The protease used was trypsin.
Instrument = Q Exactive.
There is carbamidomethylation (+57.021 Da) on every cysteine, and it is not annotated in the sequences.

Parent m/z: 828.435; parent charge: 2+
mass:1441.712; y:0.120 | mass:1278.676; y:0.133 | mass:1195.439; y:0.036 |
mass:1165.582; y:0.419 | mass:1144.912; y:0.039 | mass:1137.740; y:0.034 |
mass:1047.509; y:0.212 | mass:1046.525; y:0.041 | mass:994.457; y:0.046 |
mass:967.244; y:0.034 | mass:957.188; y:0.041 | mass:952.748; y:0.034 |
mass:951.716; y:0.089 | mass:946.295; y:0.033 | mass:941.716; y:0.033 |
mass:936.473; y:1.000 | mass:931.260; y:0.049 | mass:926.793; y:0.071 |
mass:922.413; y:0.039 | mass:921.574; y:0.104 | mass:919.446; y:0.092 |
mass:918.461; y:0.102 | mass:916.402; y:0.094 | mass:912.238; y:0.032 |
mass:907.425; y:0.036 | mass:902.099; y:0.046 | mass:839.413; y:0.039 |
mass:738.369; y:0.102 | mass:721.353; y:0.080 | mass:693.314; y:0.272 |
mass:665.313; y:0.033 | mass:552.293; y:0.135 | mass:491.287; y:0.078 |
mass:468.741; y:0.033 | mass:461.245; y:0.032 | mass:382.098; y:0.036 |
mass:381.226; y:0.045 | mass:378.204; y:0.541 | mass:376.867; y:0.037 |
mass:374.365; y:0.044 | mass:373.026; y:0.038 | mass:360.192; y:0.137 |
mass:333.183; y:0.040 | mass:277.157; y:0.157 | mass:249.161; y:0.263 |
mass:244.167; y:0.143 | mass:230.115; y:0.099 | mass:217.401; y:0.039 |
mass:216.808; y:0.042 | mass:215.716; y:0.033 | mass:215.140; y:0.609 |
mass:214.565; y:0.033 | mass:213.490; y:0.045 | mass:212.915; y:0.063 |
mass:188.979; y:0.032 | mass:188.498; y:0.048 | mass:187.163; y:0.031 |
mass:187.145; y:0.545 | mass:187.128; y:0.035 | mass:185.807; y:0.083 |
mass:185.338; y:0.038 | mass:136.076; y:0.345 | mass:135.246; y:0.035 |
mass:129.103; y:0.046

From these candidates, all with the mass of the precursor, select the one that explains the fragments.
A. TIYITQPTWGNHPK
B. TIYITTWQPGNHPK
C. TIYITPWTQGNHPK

Candidate A. A count of matched b and y ions gives 13 for A, 10 for B and 10 for C.

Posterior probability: 99%
Fragment matches:
m/z 129.103: y1-H2O
m/z 136.076: Y immonium
m/z 187.145: a2
m/z 215.140: b2
m/z 230.115: internal-TQ
m/z 244.167: y2
m/z 249.161: internal-IY-CO
m/z 277.157: internal-IY
m/z 360.192: b3-H2O
m/z 378.204: b3
m/z 381.226: y3
m/z 468.741: y8(2+)
m/z 491.287: b4
m/z 552.293: y5
m/z 693.314: internal-PTWGNH
m/z 738.369: y6
m/z 839.413: y7
m/z 918.461: y8-H2O
m/z 919.446: y8-NH3
m/z 936.473: y8
m/z 1046.525: y9-H2O
m/z 1047.509: y9-NH3
m/z 1165.582: y10
m/z 1278.676: y11
m/z 1441.712: y12